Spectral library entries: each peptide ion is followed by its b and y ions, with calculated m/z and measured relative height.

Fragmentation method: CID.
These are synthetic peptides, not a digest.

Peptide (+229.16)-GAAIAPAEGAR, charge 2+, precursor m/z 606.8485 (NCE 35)
175.119	70	y1
287.192	140	b1
303.178	519	y3
358.229	270	b2
428.238	40	y9(2+)
429.266	549	b3
432.220	20	y4
503.257	20	y5
542.350	999	b4
600.310	220	y6
613.387	849	b5
671.347	460	y7
710.440	50	b6
781.477	180	b7
784.431	340	y8
855.468	340	y9
910.520	669	b8
926.505	150	y10
967.541	110	b9
1038.578	170	b10

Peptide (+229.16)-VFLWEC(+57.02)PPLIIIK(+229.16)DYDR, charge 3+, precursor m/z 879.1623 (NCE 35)
329.239	170	b1
453.209	380	y3
463.251	30	y5(2+)
476.307	280	b2
519.793	40	y6(2+)
568.236	90	y4
576.335	80	y7(2+)
589.391	380	b3
632.877	70	y8(2+)
689.419	20	y9(2+)
737.945	80	y10(2+)
775.470	280	b4
786.472	480	y11(2+)
866.487	350	y12(2+)
904.513	380	b5
925.494	100	y5
931.008	230	y13(2+)
1024.048	509	y14(2+)
1034.625	60	b13(2+)
1038.578	160	y6
1064.544	500	b6
1080.590	230	y15(2+)
1092.139	909	b14(2+)
1151.662	160	y7
1154.124	729	y16(2+)
1161.596	20	b7
1173.670	30	b15(2+)
1231.184	999	b16(2+)
1264.746	110	y8
1371.733	40	b9
1377.830	20	y9
1474.883	120	y10
1484.817	30	b10
1571.936	170	y11
1597.901	20	b11
1710.985	20	b12
1731.967	40	y12
1861.009	10	y13

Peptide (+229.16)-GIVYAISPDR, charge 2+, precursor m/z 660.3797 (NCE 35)
287.192	320	b1
290.146	10	y2
387.199	150	y3
400.276	649	b2
460.745	10	y8(2+)
474.231	270	y4
499.344	789	b3
587.315	210	y5
662.407	90	b4
733.445	949	b5
821.415	639	y7
846.529	969	b6
920.484	719	y8
933.561	919	b7
1033.568	150	y9
1145.640	999	b9

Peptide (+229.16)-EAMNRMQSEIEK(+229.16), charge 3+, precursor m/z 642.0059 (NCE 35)
359.213	285	b1
376.276	606	y1
416.221	285	b5(2+)
430.250	214	b2
481.741	71	b6(2+)
505.318	785	y2
545.770	214	b7(2+)
561.290	285	b3
589.286	214	b8(2+)
618.402	999	y3
625.342	143	y8(2+)
653.808	464	b9(2+)
675.333	178	b4
682.364	107	y9(2+)
710.350	321	b10(2+)
747.445	428	y4
774.871	571	b11(2+)
783.402	36	y11(2+)
831.434	36	b5
834.477	464	y5
962.475	107	b6
1093.576	143	y7
1306.608	36	b9
1419.692	36	b10
1548.735	36	b11